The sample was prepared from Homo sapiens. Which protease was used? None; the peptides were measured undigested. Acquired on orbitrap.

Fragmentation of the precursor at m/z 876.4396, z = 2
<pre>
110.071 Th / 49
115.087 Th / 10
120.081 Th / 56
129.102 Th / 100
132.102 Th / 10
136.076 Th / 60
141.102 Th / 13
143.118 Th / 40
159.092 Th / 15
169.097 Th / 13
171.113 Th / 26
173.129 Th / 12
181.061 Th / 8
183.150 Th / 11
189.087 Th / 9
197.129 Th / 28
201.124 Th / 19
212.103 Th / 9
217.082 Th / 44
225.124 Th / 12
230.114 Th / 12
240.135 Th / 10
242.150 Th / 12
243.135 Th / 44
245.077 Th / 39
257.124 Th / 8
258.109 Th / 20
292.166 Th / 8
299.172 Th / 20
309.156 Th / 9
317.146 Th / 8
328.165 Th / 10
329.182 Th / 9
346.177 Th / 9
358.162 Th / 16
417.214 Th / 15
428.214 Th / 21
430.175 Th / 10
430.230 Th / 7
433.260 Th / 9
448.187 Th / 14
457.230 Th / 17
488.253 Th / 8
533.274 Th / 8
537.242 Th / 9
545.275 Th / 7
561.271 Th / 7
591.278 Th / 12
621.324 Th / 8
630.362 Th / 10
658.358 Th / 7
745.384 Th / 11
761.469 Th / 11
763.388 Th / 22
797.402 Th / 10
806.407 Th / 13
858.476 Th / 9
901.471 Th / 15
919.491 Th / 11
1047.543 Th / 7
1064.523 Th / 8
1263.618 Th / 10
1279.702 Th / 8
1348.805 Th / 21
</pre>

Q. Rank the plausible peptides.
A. GLQEYKSLQSELDEI [0.99]

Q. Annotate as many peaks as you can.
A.
y1 132.102
immonium Y 136.076
a2 143.118
b2 171.113
y2-H2O 243.135
b3 299.172
int SLQ 329.182
y3-H2O 358.162
b4 428.214
b5 591.278
b7 806.407
b8-H2O 901.471
b8 919.491
b9 1047.543
b11 1263.618

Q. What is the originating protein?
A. Occludin (OCLN, Q16625), residues 439 to 453.

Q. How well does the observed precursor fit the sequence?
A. Computed m/z 876.4385, giving +1.2 ppm error.